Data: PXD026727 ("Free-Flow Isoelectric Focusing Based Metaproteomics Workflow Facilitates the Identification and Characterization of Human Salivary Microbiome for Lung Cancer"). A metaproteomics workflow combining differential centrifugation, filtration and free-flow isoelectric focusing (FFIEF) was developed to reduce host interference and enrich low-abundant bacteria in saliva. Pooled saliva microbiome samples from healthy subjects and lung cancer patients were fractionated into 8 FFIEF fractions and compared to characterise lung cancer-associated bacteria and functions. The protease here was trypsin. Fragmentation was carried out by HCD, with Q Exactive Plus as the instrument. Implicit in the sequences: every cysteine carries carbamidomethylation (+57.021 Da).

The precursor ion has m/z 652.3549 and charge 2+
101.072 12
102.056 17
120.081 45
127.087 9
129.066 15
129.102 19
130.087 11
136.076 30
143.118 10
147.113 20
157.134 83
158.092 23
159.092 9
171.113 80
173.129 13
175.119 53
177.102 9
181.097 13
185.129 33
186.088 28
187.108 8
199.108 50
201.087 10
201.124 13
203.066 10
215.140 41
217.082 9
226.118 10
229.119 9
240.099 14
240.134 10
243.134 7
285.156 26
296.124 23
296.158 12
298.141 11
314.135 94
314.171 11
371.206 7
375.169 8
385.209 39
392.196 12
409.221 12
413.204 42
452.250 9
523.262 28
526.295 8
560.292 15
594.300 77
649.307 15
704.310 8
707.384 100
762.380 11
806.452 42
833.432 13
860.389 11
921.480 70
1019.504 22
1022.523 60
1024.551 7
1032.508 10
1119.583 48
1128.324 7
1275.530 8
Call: ALPTDVLANAYR
ID confidence: 99%
Elemental formula: C58H94N16O18
Theoretical neutral mass: 1302.6932 Da
Share of listed intensity explained: 65%
Backbone bonds with an ion: 9 of 11
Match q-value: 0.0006
Measured neutral mass: 1302.695 Da
Residues the ladder does not order: A1-L2, A10-Y11
Peak annotations: 707.384: y6 | 314.135: internal-PTD | 157.134: a2 | 171.113: internal-PT-CO | 594.300: y5 | 921.480: y8 | 1022.523: y9 | 175.119: y1 | 199.108: internal-PT | 1119.583: y10 | 806.452: y7 | 413.204: internal-PTDV | 185.129: b2 | 136.076: Imm-Y | 523.262: y4 | 186.088: internal-AN | 158.092: y1-NH3 | 296.124: internal-PTD-H2O | 560.292: y10++ | 181.097: internal-PT-H2O | 392.196: y3-NH3 | 409.221: y3 | 217.082: internal-TD | 526.295: internal-PTDVL